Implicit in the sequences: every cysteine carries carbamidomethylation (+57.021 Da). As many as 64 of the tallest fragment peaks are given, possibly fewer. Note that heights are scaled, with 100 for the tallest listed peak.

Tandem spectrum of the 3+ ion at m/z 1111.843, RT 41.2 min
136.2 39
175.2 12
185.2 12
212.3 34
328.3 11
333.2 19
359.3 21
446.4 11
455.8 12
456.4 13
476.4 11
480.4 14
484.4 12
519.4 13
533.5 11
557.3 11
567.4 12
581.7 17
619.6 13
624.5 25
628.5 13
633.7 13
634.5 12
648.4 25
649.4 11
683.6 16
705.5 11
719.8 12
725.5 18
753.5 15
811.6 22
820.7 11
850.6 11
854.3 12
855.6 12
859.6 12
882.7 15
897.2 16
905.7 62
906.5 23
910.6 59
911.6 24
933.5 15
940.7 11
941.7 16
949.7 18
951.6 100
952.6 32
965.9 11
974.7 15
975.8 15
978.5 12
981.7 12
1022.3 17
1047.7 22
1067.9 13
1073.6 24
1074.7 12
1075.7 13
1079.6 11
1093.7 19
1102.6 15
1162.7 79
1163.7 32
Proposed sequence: VPTERDLVYYEASPNFCEPNPETGSFGTR isolated at M+1
Confidence: medium
Runners-up: VPTERDLVYYEASPN[+0.9840]FCEPNPETGSFGTR, very low
The 1 Da shift has two readings: isotope or deamidation.
Marked peaks for the first candidate: {"immonium Y": 136.2, "y1": 175.2, "y3": 333.2, "y9^2+": 476.4, "y4": 480.4, "y10^2+": 533.5, "y5": 567.4, "y6": 624.5, "b11^2+": 683.6, "y7": 725.5, "b7": 811.6, "y16^2+": 905.7, "b8": 910.6, "b8 isotope": 911.6, "b16^2+": 941.7, "y9": 951.6, "y9 isotope": 952.6, "b9": 1073.6, "b9 isotope": 1074.7, "y11": 1162.7, "y11 isotope": 1163.7}

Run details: Experimental condition: run type: standard; material: synthetic tryptic peptide pool. These are HCD spectra acquired on Orbitrap Fusion ETD. Expect fragment mass errors of up to 0.5 m/z. Source: synthetic peptides.